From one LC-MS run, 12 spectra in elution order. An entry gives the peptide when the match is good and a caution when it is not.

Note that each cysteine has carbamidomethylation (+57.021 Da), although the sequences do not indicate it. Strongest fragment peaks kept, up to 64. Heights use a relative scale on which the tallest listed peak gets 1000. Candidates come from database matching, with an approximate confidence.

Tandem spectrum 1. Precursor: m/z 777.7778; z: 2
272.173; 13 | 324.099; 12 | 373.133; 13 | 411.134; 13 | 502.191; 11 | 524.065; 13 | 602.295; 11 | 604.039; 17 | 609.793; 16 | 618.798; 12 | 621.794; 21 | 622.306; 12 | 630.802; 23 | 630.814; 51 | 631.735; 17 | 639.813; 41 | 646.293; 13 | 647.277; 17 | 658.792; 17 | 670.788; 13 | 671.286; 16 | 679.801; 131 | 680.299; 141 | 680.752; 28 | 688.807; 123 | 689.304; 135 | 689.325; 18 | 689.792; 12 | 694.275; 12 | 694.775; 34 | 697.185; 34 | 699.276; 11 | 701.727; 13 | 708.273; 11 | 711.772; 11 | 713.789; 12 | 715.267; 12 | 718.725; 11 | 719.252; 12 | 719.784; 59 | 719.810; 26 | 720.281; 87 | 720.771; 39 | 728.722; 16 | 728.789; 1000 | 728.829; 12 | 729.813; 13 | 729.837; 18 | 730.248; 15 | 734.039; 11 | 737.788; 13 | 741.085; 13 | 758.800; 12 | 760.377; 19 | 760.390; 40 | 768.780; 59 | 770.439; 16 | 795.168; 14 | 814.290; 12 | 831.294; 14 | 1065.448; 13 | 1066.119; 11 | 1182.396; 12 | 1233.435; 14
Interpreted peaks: none made
Peptide call: unassigned

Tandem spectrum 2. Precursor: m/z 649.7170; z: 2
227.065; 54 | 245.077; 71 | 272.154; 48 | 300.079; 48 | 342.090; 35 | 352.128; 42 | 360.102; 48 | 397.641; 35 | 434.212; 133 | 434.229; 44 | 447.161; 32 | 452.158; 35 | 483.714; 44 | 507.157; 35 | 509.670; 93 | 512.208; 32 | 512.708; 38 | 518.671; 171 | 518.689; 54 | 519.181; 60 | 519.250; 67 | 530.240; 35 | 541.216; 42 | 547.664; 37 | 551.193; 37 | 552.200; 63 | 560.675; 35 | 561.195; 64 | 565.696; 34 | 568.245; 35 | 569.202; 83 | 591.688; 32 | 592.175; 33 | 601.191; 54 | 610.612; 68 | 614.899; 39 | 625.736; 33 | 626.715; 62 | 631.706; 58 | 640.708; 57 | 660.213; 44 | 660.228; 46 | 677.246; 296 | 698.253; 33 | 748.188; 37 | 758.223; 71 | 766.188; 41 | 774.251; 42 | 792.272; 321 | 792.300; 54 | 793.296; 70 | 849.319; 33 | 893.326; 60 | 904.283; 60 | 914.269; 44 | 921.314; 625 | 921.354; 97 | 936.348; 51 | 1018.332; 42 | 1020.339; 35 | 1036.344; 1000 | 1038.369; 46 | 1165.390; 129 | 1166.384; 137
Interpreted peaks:
m/z 245.077: y2-H2O
m/z 360.102: y3-H2O
m/z 434.212: b3
m/z 452.158: b6-H2O^2
m/z 507.157: y4
m/z 509.670: b7-H2O^2
m/z 518.671: b7^2
m/z 640.708: p-H2O^2
m/z 660.213: b4-NH3
m/z 677.246: b4
m/z 774.251: b5-H2O
m/z 792.272: b5
m/z 904.283: b6-NH3
m/z 921.314: b6
m/z 1018.332: b7-H2O
m/z 1036.344: b7
m/z 1165.390: b8
m/z 1166.384: b8 isotope
Peptide call: NRYY[+79.9663]DEDED
ID confidence: moderate
Also possible: NRY[+79.9663]YDEDED, very low
Protein: LIM domain and actin-binding protein 1 (LIMA1, Q9UHB6)

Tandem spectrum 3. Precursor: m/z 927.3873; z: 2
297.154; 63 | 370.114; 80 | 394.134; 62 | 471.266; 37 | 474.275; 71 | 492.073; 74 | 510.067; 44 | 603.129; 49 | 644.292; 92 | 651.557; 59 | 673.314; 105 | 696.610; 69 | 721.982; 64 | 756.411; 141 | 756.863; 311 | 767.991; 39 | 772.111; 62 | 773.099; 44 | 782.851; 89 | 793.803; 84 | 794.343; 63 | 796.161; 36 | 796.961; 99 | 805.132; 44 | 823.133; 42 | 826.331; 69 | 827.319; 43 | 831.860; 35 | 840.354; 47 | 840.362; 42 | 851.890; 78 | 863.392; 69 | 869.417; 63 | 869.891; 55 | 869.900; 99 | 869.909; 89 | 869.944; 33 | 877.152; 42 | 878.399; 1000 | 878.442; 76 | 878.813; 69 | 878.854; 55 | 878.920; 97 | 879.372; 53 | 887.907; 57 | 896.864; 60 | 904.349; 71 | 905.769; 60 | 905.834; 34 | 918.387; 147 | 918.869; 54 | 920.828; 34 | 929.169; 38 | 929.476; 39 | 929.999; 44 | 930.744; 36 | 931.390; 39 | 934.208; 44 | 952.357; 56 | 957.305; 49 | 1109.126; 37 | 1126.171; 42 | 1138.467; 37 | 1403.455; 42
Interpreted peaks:
m/z 297.154: int PQA
m/z 471.266: y4
m/z 644.292: y11^2
m/z 756.411: y6
m/z 756.863: y14^2
m/z 840.354: y15^2
m/z 878.399: p-H3PO4^2
m/z 918.387: p-H2O^2
m/z 918.869: p-NH3^2
Peptide call: SSS[+79.9663]PAGETEGDREPQAR
ID confidence: low

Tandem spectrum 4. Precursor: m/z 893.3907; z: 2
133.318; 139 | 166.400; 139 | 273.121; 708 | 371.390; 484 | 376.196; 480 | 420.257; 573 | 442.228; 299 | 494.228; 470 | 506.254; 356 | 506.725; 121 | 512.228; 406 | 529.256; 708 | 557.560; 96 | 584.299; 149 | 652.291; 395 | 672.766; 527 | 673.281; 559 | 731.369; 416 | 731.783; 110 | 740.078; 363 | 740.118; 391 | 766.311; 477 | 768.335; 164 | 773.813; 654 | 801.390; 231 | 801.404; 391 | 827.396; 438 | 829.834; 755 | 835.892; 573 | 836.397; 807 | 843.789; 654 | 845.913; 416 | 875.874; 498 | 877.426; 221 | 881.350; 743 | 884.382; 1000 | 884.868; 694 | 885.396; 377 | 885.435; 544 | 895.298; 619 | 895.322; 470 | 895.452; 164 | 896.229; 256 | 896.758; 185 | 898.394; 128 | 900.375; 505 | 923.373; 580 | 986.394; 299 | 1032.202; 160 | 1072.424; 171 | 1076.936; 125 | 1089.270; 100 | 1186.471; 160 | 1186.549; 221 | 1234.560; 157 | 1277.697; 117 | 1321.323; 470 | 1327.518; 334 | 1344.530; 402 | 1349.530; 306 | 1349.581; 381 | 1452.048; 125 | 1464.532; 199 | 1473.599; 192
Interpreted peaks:
m/z 442.228: b4
m/z 506.254: y6
m/z 512.228: b5-NH3
m/z 529.256: b5
m/z 672.766: y14^2
m/z 731.369: y8
m/z 881.350: y9-NH3
m/z 884.382: p-H2O^2
m/z 884.868: p-NH3^2
m/z 1072.424: y11
m/z 1186.471: y12
m/z 1327.518: y14-NH3
m/z 1344.530: y14
m/z 1349.530: b13-H2O
m/z 1473.599: y15
Peptide call: QIAESANSSS[+79.9663]PQSSAGGK
ID confidence: very low
Also possible: QIAESANSS[+79.9663]SPQSSAGGK, very low; QIAESANS[+79.9663]SSPQSSAGGK, very low

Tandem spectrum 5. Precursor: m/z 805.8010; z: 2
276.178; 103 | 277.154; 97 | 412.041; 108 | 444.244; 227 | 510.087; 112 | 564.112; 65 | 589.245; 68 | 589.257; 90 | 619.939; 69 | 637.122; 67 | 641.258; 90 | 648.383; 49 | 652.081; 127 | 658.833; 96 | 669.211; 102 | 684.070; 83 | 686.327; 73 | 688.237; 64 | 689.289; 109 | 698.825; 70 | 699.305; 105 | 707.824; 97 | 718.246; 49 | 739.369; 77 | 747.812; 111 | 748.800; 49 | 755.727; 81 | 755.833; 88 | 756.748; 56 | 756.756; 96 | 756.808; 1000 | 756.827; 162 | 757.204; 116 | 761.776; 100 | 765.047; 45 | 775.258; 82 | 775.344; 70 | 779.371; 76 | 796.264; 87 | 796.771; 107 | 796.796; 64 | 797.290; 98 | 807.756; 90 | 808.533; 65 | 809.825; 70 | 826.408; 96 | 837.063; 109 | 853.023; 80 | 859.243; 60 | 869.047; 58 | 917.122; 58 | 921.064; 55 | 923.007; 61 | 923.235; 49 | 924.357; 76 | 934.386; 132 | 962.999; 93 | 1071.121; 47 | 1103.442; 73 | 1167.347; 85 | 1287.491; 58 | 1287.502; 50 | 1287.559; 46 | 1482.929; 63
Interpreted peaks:
m/z 444.244: y4
m/z 589.245: b5-H3PO4
m/z 669.211: b5-H2O
m/z 739.369: y7-H3PO4
m/z 756.808: p-H3PO4^2
m/z 796.796: p-H2O^2
m/z 797.290: p-NH3^2
m/z 826.408: y8-H3PO4
m/z 923.235: b7-H2O
m/z 924.357: y8
m/z 1167.347: b9
m/z 1287.491: y11
Peptide call: RS[+79.9663]PS[+79.9663]VSS[+79.9663]PEPAEK
ID confidence: very low
Also possible: RS[+79.9663]PS[+79.9663]VS[+79.9663]SPEPAEK, very low

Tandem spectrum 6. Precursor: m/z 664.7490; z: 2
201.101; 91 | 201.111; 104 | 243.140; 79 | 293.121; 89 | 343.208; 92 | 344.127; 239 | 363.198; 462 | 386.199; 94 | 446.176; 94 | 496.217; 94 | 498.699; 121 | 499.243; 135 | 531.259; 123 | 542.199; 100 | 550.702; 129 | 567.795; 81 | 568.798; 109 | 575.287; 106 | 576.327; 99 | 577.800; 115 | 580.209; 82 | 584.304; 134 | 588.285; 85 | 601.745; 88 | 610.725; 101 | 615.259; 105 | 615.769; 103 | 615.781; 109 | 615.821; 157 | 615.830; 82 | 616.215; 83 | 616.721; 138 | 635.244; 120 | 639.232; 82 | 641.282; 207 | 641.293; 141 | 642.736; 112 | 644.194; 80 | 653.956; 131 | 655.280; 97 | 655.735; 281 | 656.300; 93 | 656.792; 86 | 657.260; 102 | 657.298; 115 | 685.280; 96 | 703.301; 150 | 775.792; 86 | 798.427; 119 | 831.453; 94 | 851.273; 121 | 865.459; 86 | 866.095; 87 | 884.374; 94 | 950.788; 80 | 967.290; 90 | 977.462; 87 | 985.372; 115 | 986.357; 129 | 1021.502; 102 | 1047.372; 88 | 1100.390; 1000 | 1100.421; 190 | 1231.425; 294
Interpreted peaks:
m/z 344.127: b3
m/z 363.198: y3
m/z 550.702: y8^2
m/z 615.769: p-H3PO4^2
m/z 616.215: y9^2
m/z 641.293: y5
m/z 655.735: p-H2O^2
m/z 851.273: b6
m/z 985.372: y7
m/z 1100.390: y8
m/z 1231.425: y9
Peptide call: PMDTY[+79.9663]YDSTR
ID confidence: high
Modifications: phosphorylation on Y5; Elemental formula: C53H78N13O23PS; Matched intensity: 35%; Protein: Cytoplasmic dynein 2 heavy chain 1 (DYNC2H1, Q8NCM8)

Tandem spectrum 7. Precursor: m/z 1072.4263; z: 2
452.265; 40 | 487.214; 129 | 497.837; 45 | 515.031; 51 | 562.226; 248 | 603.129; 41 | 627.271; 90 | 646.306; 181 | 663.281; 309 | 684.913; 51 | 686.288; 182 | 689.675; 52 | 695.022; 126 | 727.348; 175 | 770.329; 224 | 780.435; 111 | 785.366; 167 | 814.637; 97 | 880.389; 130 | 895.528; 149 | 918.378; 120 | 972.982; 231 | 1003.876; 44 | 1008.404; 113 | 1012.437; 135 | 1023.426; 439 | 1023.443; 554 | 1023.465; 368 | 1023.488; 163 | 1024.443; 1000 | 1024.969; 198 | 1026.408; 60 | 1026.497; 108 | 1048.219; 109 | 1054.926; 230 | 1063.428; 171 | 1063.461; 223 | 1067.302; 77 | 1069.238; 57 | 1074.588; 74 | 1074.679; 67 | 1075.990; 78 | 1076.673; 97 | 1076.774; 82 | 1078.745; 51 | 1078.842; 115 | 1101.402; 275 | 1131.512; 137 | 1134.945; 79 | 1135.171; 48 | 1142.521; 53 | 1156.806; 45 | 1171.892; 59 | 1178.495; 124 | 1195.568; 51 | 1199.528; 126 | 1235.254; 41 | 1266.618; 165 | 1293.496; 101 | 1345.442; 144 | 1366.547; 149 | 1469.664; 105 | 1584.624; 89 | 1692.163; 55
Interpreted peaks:
m/z 663.281: y5
m/z 686.288: b6
m/z 1023.443: p-H3PO4^2
m/z 1026.408: b9-NH3
m/z 1063.428: p-H2O^2
m/z 1101.402: y9
m/z 1142.521: b10
m/z 1199.528: b11
m/z 1345.442: y11
m/z 1366.547: b12
Peptide call: SEDKPEIEDVGS[+79.9663]DEEEEK
ID confidence: low

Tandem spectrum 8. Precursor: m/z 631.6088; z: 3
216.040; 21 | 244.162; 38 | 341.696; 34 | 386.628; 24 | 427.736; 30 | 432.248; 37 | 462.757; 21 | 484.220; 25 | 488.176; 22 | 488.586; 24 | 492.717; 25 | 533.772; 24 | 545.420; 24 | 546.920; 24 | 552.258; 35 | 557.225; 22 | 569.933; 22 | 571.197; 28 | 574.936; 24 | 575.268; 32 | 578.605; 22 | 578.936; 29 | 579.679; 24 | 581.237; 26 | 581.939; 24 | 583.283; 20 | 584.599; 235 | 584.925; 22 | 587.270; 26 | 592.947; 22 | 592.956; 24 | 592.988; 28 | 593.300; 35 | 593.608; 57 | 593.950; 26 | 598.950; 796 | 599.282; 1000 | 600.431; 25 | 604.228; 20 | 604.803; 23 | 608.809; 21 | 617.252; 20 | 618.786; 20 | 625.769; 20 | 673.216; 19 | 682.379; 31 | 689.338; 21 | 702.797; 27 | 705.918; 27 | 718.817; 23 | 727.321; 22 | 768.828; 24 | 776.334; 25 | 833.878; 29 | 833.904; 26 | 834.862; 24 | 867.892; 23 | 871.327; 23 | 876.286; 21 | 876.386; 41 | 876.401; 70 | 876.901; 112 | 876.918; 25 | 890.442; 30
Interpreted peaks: none made
Peptide call: unidentified

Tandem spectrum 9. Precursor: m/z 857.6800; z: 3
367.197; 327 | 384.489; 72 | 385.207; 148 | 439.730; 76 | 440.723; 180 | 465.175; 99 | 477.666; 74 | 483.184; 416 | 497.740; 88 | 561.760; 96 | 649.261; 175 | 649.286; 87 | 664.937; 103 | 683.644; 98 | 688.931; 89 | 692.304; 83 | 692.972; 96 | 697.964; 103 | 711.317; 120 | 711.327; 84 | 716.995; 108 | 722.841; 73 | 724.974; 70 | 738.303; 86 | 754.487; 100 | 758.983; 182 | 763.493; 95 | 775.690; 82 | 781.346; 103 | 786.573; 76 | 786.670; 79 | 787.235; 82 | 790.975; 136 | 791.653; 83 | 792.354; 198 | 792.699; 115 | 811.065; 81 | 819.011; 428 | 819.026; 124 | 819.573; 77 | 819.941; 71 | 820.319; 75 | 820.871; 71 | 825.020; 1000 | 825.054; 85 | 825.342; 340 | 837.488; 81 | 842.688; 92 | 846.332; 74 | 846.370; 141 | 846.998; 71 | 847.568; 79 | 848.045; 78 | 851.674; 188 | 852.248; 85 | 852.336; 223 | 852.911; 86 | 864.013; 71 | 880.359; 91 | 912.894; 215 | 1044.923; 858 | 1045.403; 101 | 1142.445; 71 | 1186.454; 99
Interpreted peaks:
m/z 385.207: b4-H3PO4
m/z 439.730: y7^2
m/z 465.175: b4-H2O
m/z 483.184: b4
m/z 561.760: y9^2
m/z 649.261: b6-H3PO4
m/z 790.975: y19^3
m/z 825.020: p-H3PO4^3
m/z 851.674: p-H2O^3
m/z 912.894: y15^2
m/z 1044.923: y17^2
Peptide call: LSTT[+79.9663]PS[+79.9663]PTSS[+79.9663]LHEDGVEDFRR
ID confidence: very low
Also possible: LSTT[+79.9663]PS[+79.9663]PTS[+79.9663]SLHEDGVEDFRR, very low; LS[+79.9663]TTPS[+79.9663]PTSS[+79.9663]LHEDGVEDFRR, very low; LS[+79.9663]TTPS[+79.9663]PTS[+79.9663]SLHEDGVEDFRR, very low

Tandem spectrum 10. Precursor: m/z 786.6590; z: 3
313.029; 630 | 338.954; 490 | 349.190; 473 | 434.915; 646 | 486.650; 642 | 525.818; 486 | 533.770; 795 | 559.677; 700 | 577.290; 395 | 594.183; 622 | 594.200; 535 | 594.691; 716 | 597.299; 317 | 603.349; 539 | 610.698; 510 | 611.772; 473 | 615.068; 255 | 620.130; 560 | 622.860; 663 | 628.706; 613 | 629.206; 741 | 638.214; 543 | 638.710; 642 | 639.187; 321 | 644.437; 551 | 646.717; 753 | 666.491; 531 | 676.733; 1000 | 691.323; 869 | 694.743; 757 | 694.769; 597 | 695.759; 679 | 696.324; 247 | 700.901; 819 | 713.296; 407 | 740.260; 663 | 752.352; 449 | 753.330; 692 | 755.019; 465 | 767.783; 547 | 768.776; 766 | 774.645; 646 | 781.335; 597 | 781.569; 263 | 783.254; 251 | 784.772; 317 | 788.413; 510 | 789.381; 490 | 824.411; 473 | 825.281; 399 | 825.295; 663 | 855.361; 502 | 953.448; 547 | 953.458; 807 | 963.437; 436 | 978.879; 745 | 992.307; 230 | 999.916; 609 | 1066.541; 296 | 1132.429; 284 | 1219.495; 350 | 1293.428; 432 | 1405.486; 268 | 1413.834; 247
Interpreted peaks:
m/z 486.650: b7-H2O^2
m/z 533.770: y9^2
m/z 559.677: b8^2
m/z 577.290: y10^2
m/z 594.200: b9-H2O^2
m/z 594.691: b9-NH3^2
m/z 638.214: b10-NH3^2
m/z 638.710: b10-NH3^2 isotope
m/z 646.717: b10^2
m/z 694.743: b11-NH3^2
m/z 767.783: b12^2
m/z 824.411: y7
m/z 825.295: b13^2
m/z 855.361: y14-NH3^2
m/z 953.458: y8
m/z 1066.541: y9
m/z 1405.486: b11
Peptide call: EDACRDY[+79.9663]QSSLEDLTFNSK
ID confidence: moderate

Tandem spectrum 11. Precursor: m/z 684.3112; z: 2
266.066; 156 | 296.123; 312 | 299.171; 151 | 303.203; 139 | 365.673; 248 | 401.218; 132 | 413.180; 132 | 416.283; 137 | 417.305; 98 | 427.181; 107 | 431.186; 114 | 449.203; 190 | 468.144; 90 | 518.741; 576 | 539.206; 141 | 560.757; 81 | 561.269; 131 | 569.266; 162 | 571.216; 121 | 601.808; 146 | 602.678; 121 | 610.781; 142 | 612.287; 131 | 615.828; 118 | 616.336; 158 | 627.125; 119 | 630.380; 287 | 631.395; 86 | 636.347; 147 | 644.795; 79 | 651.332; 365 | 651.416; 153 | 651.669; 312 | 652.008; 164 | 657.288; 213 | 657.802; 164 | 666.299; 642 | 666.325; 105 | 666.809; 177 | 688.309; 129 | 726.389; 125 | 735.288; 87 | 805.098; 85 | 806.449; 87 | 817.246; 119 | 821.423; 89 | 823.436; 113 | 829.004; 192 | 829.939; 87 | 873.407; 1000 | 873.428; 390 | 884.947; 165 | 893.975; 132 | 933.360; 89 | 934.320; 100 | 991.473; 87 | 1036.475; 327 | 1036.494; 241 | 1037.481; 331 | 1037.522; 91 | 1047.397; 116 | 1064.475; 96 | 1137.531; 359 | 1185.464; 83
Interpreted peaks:
m/z 303.203: y3
m/z 416.283: y4
m/z 518.741: y8^2
m/z 560.757: y9-NH3^2
m/z 569.266: y9^2
m/z 571.216: int Y[+79.9663]DVL
m/z 610.781: y10-H2O^2
m/z 630.380: y6
m/z 873.407: y7
m/z 934.320: b7-H2O
m/z 1036.475: y8
m/z 1037.481: y8 isotope
m/z 1047.397: b8-H2O
m/z 1137.531: y9
Peptide call: ETTYY[+79.9663]DVLGVK
ID confidence: very high
Modifications: phosphorylation on Y5; Elemental formula: C59H91N12O23P; Matched intensity: 33%; Protein: DnaJ homolog subfamily A member 1 (DNAJA1, P31689)

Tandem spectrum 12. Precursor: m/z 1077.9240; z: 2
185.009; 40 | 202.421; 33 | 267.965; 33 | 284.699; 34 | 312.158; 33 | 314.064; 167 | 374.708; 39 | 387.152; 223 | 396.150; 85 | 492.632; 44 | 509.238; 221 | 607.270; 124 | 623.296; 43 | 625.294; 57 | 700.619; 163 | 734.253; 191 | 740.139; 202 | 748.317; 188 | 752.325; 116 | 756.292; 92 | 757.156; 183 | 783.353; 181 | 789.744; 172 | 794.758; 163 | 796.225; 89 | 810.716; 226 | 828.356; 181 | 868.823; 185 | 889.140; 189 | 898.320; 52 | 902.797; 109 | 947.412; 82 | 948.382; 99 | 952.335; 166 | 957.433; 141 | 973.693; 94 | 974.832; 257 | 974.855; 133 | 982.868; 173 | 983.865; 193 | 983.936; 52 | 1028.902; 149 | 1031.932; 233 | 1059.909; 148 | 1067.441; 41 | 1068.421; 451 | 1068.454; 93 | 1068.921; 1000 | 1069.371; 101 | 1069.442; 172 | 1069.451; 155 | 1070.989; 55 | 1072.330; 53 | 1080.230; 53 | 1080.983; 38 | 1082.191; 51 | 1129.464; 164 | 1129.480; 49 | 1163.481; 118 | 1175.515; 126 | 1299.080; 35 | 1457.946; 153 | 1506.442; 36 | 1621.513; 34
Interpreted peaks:
m/z 396.150: b3
m/z 509.238: b4
m/z 607.270: y5-H2O
m/z 734.253: b5-H2O
m/z 783.353: y7
m/z 948.382: y14^2
m/z 1068.421: p-H2O^2
m/z 1068.921: p-NH3^2
m/z 1129.464: y9
Peptide call: EEHLY[+79.9663]CIWCGTAYEDK at M+1
ID confidence: low

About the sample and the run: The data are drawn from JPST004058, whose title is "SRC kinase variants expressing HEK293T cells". The sample was prepared from Homo sapiens. Lysate digested with EasyPep Mini kit; phosphopeptides enriched with High-Select TiO2 kit; LC-MS/MS. Sample conditions: strain: HEK293T; material: cell lysate; extract: TiO2 phosphopeptide enrichment. The digestion used trypsin.